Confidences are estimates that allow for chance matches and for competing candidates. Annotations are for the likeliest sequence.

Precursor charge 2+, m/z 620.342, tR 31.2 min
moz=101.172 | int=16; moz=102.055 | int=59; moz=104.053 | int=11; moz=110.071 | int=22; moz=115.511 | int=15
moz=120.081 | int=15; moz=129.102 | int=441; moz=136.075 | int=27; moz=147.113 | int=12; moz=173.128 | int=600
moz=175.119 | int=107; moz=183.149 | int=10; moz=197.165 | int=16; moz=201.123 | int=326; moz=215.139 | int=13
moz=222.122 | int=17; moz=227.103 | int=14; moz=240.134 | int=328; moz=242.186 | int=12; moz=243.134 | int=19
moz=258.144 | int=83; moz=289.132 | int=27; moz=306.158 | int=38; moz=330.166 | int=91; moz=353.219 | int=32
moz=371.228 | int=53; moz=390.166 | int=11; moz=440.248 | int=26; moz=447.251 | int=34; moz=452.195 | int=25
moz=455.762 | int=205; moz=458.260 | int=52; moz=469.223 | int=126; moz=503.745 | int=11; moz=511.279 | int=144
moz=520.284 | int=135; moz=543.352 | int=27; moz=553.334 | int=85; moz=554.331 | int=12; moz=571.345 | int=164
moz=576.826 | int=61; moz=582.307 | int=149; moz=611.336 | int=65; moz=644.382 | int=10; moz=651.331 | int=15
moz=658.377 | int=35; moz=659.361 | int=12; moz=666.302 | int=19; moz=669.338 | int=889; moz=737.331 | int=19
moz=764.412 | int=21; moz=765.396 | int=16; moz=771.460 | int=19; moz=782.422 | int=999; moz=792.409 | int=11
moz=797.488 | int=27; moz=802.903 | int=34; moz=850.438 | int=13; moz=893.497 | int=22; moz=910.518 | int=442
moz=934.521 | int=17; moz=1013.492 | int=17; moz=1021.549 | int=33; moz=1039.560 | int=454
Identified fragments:
175.12  y1
306.16  y2
469.22  y3
582.31  y4
669.34  y5
782.42  y6
910.52  y7
455.76  y7++
1039.56  y8
520.28  y8++
576.83  y9++
201.12  b2
330.17  b3
458.26  b4
571.35  b5
658.38  b6
771.46  b7
934.52  b8
289.13  y2-NH3
452.20  y3-NH3
651.33  y5-H2O
764.41  y6-H2O
765.40  y6-NH3
893.50  y7-NH3
447.25  y7-NH3++
1021.55  y8-H2O
511.28  y8-H2O++
440.25  b4-H2O
553.33  b5-H2O
173.13  a2
543.35  a5
611.34  parent-H2O++
215.14  LE-CO internal
240.13  EK-H2O internal
242.19  KL internal
243.13  LE internal
258.14  EK internal
353.22  LEK-H2O internal
371.23  LEK internal
102.06  imm. E
104.05  imm. M
136.08  imm. Y
Call: SLEKLSLYMR
How sure: 0.99
Close rivals: -
PTMs: none; Intensity explained: 89%; Bond coverage: 9 of 9; Protein match: Uncharacterized protein (Amuc_1102, B2UR43); Residues: 36-45; Taxon: Akkermansia muciniphila; Neutral mass: 1238.669 Da; Cleavage: one end was not made by the enzyme

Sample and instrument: The sample was obtained from Akkermansia muciniphila ATCC BAA-835. Recorded for this sample: strain: MucT (ATCC BAA-835); material: cells; medium: basal medium; treatment: vehicle control; time: 21 h. The proteins underwent trypsin digestion. These are HCD spectra acquired on Orbitrap Exploris 480.